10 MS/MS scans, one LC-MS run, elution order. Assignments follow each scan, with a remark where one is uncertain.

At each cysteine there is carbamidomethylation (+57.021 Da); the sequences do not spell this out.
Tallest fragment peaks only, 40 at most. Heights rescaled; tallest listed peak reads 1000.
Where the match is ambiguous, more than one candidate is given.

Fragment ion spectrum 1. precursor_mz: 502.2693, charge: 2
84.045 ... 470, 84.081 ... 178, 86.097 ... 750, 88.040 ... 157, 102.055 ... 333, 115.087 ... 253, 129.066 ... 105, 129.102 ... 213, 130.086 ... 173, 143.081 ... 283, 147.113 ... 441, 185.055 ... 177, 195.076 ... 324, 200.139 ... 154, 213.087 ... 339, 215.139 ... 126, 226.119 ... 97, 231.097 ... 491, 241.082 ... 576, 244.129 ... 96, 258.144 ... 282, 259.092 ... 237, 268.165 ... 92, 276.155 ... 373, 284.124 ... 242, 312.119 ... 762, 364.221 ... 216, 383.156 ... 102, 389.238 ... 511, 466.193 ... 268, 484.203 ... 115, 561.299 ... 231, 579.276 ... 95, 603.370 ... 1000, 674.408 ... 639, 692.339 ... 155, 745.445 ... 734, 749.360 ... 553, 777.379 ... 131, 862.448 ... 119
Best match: EEAATLLEK
Estimated probability: 98%
Next best: none close
Precursor error: +0.7 ppm; Explained intensity: 75%; Backbone bonds with an ion: 6 of 8; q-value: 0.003; Neutral mass: 1002.524 Da; Stretches of unproven order: T5-L6
What each peak is: 147.113 -> y1; 276.155 -> y2; 389.238 -> y3; 603.370 -> y5; 674.408 -> y6; 745.445 -> y7; 259.092 -> b2; 129.102 -> y1-H2O; 130.086 -> y1-NH3; 258.144 -> y2-H2O; 364.221 -> y7-H2O^2; 241.082 -> b2-H2O; 312.119 -> b3-H2O; 383.156 -> b4-H2O; 484.203 -> b5-H2O; 102.055 -> a1; 231.097 -> a2; 115.087 -> int. AA-CO; 143.081 -> int. AA; 215.139 -> int. TL; 226.119 -> int. AAT-H2O; 244.129 -> int. AAT; 84.045 -> imm(E-H2O); 84.081 -> imm(K-NH3); 86.097 -> imm(L/I)

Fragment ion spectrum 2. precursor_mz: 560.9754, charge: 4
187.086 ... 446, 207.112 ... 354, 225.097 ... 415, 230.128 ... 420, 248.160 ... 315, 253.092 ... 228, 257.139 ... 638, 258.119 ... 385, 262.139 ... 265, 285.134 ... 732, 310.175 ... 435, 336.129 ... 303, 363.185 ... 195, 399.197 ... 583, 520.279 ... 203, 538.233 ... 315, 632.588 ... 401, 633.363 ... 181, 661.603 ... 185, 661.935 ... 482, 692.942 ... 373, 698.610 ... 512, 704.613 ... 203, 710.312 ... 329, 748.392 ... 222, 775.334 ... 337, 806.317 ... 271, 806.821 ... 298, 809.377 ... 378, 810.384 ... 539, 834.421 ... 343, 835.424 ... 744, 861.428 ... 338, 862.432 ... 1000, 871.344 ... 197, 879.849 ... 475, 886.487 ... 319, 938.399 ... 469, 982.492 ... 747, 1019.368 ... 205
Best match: [Acetyl]-SESHFDEYEHYNFDHDK
Estimated probability: 99%
Next best: none close
Precursor error: +0.3 ppm; Explained intensity: 27%; Backbone bonds with an ion: 10 of 16; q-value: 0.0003; Neutral mass: 2239.872 Da; Stretches of unproven order: D6-E9, N12-D14, D16-K17
What each peak is: 262.139 -> y2; 399.197 -> y3; 775.334 -> y6; 938.399 -> y7; 538.233 -> y8^2; 806.317 -> y12^2; 879.849 -> y13^2; 632.588 -> y14^3; 661.603 -> y15^3; 704.613 -> y16^3; 871.344 -> y13-NH3^2; 1019.368 -> b8-H2O; 806.821 -> y12^2 isotope

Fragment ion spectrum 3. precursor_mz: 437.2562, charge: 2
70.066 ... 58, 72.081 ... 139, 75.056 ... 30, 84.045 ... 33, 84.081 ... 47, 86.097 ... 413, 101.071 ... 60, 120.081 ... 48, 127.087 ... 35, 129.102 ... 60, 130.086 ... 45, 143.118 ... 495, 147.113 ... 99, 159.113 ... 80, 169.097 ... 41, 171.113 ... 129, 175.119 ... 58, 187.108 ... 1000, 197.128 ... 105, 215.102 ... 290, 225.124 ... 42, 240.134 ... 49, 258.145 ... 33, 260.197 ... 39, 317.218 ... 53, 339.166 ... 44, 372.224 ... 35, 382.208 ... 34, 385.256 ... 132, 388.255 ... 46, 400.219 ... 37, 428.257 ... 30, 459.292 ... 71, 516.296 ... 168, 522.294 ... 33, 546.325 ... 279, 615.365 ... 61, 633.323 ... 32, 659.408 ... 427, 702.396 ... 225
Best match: DVLSAAGLK
Estimated probability: 99%
Next best: none close
Precursor error: +1.3 ppm; Explained intensity: 71%; Backbone bonds with an ion: 7 of 8; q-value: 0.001; Neutral mass: 872.498 Da; Stretches of unproven order: D1-V2
What each peak is: 147.113 -> y1; 260.197 -> y2; 317.218 -> y3; 388.255 -> y4; 459.292 -> y5; 546.325 -> y6; 659.408 -> y7; 215.102 -> b2; 129.102 -> y1-H2O; 130.086 -> y1-NH3; 187.108 -> a2; 143.118 -> int. GL-CO; 171.113 -> int. GL; 72.081 -> imm(V); 84.081 -> imm(K-NH3); 86.097 -> imm(L/I)

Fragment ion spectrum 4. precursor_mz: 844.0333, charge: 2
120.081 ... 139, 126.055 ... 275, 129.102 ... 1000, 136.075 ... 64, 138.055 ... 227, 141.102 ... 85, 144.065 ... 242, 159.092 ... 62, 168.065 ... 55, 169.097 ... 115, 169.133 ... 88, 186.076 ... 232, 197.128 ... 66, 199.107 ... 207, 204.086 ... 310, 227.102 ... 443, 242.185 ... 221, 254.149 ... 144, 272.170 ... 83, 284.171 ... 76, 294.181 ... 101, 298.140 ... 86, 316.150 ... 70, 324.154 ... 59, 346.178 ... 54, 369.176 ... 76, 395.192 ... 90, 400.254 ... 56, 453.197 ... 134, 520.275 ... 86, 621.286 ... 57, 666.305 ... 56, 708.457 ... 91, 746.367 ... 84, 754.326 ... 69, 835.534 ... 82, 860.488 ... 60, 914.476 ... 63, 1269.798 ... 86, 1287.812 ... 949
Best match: ASLKPGAVVILLAGLHK
Estimated probability: 60%
Next best: something else (40%)
Neutral mass: 1686.052 Da
What each peak is: 284.171 -> y2; 1287.812 -> y13; 708.457 -> y14^2; 400.254 -> b4; 129.102 -> y1-H2O; 254.149 -> b3-H2O; 835.534 -> prec-NH3^2

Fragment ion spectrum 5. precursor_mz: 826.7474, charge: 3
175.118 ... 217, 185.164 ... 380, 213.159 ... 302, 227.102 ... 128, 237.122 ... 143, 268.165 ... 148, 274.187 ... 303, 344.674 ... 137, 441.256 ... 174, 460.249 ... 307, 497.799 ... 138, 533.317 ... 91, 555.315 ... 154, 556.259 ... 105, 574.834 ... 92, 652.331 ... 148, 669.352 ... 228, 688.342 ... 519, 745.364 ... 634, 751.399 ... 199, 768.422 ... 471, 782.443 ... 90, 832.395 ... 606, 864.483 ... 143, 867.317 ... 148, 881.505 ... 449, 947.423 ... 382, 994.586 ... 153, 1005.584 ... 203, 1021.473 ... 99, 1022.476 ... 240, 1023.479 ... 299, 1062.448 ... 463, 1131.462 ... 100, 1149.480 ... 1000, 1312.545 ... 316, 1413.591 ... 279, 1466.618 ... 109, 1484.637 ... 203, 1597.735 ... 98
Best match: IVENVNVIIATYSDDSGPMGEVR
Estimated probability: 99%
Next best: none close
Precursor error: +3.9 ppm; Explained intensity: 79%; Backbone bonds with an ion: 17 of 22; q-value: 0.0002; Neutral mass: 2477.220 Da; Stretches of unproven order: I1-V2, E3-V5, P18-M19, G20-E21
What each peak is: 175.118 -> y1; 274.187 -> y2; 460.249 -> y4; 688.342 -> y6; 344.674 -> y6^2; 745.364 -> y7; 832.395 -> y8; 947.423 -> y9; 1062.448 -> y10; 1149.480 -> y11; 1312.545 -> y12; 1413.591 -> y13; 1484.637 -> y14; 213.159 -> b2; 555.315 -> b5; 669.352 -> b6; 768.422 -> b7; 881.505 -> b8; 994.586 -> b9; 1131.462 -> y11-H2O; 1466.618 -> y14-H2O; 652.331 -> b6-NH3; 751.399 -> b7-NH3; 864.483 -> b8-NH3; 185.164 -> a2

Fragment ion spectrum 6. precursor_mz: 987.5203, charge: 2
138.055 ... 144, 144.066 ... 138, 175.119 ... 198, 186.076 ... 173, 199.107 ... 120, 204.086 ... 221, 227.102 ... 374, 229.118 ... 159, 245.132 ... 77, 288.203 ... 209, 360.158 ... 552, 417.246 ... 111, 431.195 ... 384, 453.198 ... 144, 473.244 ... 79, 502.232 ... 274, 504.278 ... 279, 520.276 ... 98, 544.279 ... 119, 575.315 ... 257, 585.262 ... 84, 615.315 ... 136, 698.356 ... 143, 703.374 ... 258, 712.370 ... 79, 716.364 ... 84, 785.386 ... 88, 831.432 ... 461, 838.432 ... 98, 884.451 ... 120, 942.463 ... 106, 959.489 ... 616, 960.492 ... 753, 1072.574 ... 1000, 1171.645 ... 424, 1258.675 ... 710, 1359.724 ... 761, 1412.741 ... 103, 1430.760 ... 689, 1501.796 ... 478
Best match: IDMLAATSVLQQQASEIR
Estimated probability: 99%
Next best: none close
Precursor error: +0.4 ppm; Explained intensity: 76%; Backbone bonds with an ion: 16 of 17; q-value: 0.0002; Neutral mass: 1973.026 Da; Stretches of unproven order: I1-D2
What each peak is: 175.119 -> y1; 288.203 -> y2; 417.246 -> y3; 504.278 -> y4; 575.315 -> y5; 703.374 -> y6; 831.432 -> y7; 959.489 -> y8; 1072.574 -> y9; 1171.645 -> y10; 1258.675 -> y11; 1359.724 -> y12; 1430.760 -> y13; 1501.796 -> y14; 229.118 -> b2; 360.158 -> b3; 473.244 -> b4; 544.279 -> b5; 615.315 -> b6; 716.364 -> b7; 942.463 -> y8-NH3; 1412.741 -> y13-H2O; 698.356 -> b7-H2O; 785.386 -> b8-H2O; 884.451 -> b9-H2O; 245.132 -> int. ML; 431.195 -> int. DMLA

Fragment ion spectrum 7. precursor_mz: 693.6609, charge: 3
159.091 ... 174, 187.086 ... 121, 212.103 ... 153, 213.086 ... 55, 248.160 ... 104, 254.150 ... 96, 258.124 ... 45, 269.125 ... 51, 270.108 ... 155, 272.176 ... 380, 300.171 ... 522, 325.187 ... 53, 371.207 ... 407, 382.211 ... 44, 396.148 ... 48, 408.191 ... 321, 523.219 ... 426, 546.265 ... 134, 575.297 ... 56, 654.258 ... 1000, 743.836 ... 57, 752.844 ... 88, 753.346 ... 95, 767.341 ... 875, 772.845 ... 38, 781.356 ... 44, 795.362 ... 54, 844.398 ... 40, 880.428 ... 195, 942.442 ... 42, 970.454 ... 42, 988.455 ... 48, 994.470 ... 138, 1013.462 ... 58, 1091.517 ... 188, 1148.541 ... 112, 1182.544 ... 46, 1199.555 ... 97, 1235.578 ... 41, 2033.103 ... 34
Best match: IWAFGPDGSGPNLLMDCTK
Estimated probability: 99%
Next best: none close
Precursor error: +0.4 ppm; Explained intensity: 92%; Backbone bonds with an ion: 14 of 18; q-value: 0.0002; Neutral mass: 2077.961 Da; Stretches of unproven order: I1-W2, P6-G8, T18-K19
What each peak is: 248.160 -> y2; 408.191 -> y3; 523.219 -> y4; 654.258 -> y5; 767.341 -> y6; 880.428 -> y7; 994.470 -> y8; 1091.517 -> y9; 546.265 -> y9^2; 1148.541 -> y10; 1235.578 -> y11; 752.844 -> y14^2; 781.356 -> y15^2; 300.171 -> b2; 371.207 -> b3; 575.297 -> b5; 844.398 -> b8; 988.455 -> b10; 1199.555 -> b12; 743.836 -> y14-H2O^2; 772.845 -> y15-NH3^2; 272.176 -> a2; 212.103 -> int. PN; 213.086 -> int. PD; 258.124 -> int. WA; 269.125 -> int. GPN; 270.108 -> int. GPD; 325.187 -> int. PNL; 382.211 -> int. GPNL; 159.091 -> imm(W); 753.346 -> y14^2 isotope

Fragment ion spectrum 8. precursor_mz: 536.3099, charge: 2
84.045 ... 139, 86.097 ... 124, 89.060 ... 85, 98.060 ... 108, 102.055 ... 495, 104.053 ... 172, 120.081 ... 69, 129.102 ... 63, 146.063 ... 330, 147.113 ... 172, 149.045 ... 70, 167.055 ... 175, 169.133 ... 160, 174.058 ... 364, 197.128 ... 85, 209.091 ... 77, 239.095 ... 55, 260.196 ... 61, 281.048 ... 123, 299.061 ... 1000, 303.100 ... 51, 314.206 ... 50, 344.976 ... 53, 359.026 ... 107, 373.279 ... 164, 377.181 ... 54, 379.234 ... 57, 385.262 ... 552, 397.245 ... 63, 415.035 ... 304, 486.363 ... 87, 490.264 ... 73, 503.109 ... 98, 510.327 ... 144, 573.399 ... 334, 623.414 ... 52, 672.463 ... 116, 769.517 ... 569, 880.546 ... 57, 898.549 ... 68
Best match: [Acetyl]-MEPISVLIK
Estimated probability: 95%
Next best: none close
Precursor error: +0.6 ppm; Explained intensity: 53%; Backbone bonds with an ion: 6 of 8; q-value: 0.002; Neutral mass: 1070.605 Da; Stretches of unproven order: I4-V6
What each peak is: 147.113 -> y1; 260.196 -> y2; 373.279 -> y3; 672.463 -> y6; 769.517 -> y7; 385.262 -> y7^2; 174.058 -> b1; 303.100 -> b2; 129.102 -> y1-H2O; 880.546 -> y8-H2O; 146.063 -> a1; 397.245 -> int. PISV; 510.327 -> int. PISVL; 623.414 -> int. PISVLI; 84.045 -> imm(E-H2O); 86.097 -> imm(L/I); 102.055 -> imm(E); 104.053 -> imm(M)

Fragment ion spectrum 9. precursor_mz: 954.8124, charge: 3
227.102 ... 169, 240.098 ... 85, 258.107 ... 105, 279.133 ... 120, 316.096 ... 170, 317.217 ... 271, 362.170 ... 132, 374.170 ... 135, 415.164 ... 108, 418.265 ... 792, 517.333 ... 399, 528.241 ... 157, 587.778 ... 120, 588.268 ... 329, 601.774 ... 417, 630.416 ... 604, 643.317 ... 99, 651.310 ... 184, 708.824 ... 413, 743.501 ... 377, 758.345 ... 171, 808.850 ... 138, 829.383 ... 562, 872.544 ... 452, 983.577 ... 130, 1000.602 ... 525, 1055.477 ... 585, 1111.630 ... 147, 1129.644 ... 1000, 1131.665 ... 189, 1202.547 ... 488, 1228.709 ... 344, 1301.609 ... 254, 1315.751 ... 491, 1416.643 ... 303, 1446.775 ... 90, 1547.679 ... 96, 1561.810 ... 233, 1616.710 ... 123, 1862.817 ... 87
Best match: YASIHADAPEFVDMSVEQEILVTGIK
Estimated probability: 99%
Next best: none close
Precursor error: -0.1 ppm; Explained intensity: 94%; Backbone bonds with an ion: 17 of 25; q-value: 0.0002; Neutral mass: 2861.415 Da; Stretches of unproven order: Y1-A6, P9-E10, G24-K26
What each peak is: 317.217 -> y3; 418.265 -> y4; 517.333 -> y5; 630.416 -> y6; 743.501 -> y7; 872.544 -> y8; 1000.602 -> y9; 1129.644 -> y10; 1228.709 -> y11; 1315.751 -> y12; 1446.775 -> y13; 1561.810 -> y14; 643.317 -> b6; 758.345 -> b7; 829.383 -> b8; 1055.477 -> b10; 528.241 -> b10^2; 1202.547 -> b11; 601.774 -> b11^2; 1301.609 -> b12; 651.310 -> b12^2; 1416.643 -> b13; 708.824 -> b13^2; 1547.679 -> b14; 1862.817 -> b17; 983.577 -> y9-NH3; 1111.630 -> y10-H2O; 1616.710 -> b15-H2O; 808.850 -> b15-H2O^2; 227.102 -> int. PE; 240.098 -> int. EQ-H2O; 258.107 -> int. EQ; 362.170 -> int. FVD; 374.170 -> int. PEF; 588.268 -> int. PEFVD

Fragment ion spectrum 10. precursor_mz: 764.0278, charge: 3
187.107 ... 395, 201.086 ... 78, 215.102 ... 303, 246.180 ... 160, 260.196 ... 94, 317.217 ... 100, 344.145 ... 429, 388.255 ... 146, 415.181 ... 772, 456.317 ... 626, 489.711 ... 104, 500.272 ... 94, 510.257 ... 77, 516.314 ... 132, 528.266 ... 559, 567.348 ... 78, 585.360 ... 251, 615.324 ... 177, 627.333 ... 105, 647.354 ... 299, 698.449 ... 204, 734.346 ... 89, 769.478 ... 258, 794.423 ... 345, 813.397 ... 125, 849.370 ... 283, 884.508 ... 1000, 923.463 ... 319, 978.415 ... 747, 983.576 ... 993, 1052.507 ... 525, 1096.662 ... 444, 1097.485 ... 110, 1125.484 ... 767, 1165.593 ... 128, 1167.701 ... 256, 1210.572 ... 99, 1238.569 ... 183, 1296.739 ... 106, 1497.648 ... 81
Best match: VRGEEYDEFIEEFMQAAVK
Estimated probability: 99%
Next best: none close
Precursor error: -0.3 ppm; Explained intensity: 38%; Backbone bonds with an ion: 12 of 18; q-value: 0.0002; Neutral mass: 2289.062 Da; Stretches of unproven order: V1-Y6, V18-K19
What each peak is: 246.180 -> y2; 317.217 -> y3; 388.255 -> y4; 516.314 -> y5; 647.354 -> y6; 794.423 -> y7; 923.463 -> y8; 1052.507 -> y9; 1165.593 -> y10; 734.346 -> b6; 849.370 -> b7; 978.415 -> b8; 489.711 -> b8^2; 1125.484 -> b9; 1238.569 -> b10; 1097.485 -> a9; 1210.572 -> a10

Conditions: Enzyme: trypsin. Spectrometer: Q Exactive Plus.